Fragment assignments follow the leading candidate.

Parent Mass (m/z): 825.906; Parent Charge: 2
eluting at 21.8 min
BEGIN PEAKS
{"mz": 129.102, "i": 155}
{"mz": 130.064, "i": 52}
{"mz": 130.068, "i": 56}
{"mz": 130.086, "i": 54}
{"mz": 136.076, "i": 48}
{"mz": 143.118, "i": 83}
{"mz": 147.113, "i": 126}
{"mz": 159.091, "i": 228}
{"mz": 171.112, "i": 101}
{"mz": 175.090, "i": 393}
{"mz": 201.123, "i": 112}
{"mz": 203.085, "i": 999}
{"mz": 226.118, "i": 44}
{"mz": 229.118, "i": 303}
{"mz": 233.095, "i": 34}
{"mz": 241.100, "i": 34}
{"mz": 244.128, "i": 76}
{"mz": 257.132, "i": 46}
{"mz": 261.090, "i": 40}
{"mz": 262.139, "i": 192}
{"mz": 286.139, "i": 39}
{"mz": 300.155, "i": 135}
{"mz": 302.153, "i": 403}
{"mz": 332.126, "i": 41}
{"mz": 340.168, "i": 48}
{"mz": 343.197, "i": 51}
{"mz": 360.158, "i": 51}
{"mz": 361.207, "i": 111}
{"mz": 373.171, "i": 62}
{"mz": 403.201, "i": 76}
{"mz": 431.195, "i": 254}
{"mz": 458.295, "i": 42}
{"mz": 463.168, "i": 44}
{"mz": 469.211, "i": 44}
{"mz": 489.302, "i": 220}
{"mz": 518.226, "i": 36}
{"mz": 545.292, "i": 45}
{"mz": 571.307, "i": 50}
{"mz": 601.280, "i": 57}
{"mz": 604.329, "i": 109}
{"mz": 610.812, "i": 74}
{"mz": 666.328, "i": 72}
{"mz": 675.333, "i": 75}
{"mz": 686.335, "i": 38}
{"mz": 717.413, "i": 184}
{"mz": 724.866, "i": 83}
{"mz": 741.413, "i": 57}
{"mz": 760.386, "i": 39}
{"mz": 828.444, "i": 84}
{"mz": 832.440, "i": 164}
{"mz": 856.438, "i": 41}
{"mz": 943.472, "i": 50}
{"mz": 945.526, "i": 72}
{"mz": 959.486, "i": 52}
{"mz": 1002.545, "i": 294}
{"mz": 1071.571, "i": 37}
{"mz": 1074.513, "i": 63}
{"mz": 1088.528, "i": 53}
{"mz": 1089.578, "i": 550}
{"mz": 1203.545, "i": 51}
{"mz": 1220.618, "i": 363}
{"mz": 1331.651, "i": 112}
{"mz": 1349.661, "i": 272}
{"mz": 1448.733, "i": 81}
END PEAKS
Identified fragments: y1 +K at 147.11 | y2 +D at 262.14 | y3 +V at 361.21 | y4 +K at 489.30 | y5 +D at 604.33 | y6 +L at 717.41 | y7 +D at 832.44 | y8 +L at 945.53 | y9 +G at 1002.55 | y10 +S at 1089.58 | y10^2 at 545.29 | y11 +M at 1220.62 | y11^2 at 610.81 | y12 +E at 1349.66 | y12^2 at 675.33 | y13 +V at 1448.73 | y13^2 at 724.87 | y14^2 +A at 760.39 | b2 +MA at 203.09 | b3 +V at 302.15 | b4 +E at 431.20 | y1-18 at 129.10 | y1-17 at 130.09 | y2-18 at 244.13 | y3-18 at 343.20 | y10-18 at 1071.57 | y12-18 at 1331.65 | y12-18^2 at 666.33 | b13-18^2 at 686.34 | a2 at 175.09 | a4 at 403.20 | internal AV-28 at 143.12 | internal AV at 171.11 | internal VE-28 at 201.12 | internal VE at 229.12 | internal EM-28 at 233.10 | internal EM at 261.09 | internal GLD at 286.14 | internal AVE at 300.16 | internal VEM at 360.16 | internal SGLD at 373.17
Matches: {"MAVEMSGLDLDKVDK": 0.99}
Modified residues: none
Theoretical neutral mass: 1649.8004 Da
Share of listed intensity explained: 84%
Cleavages seen: 14 of 14
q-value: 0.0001
Neutral mass: 1649.797 Da

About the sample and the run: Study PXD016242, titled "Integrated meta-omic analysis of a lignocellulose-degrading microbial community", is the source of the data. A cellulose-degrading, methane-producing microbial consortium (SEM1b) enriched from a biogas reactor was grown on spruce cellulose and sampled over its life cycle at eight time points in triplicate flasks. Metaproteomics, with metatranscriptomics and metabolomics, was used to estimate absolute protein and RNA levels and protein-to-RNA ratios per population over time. Recorded for this sample: organism: SEM1b microbial consortium (Ruminiclostridium thermocellum, Coprothermobacter proteolyticus, Methanothermobacter thermautotrophicus and others); material: cells from culture; medium: spruce cellulose medium; time: 18 h. Digested with trypsin. MS2 spectra: HCD, acquired on Q Exactive.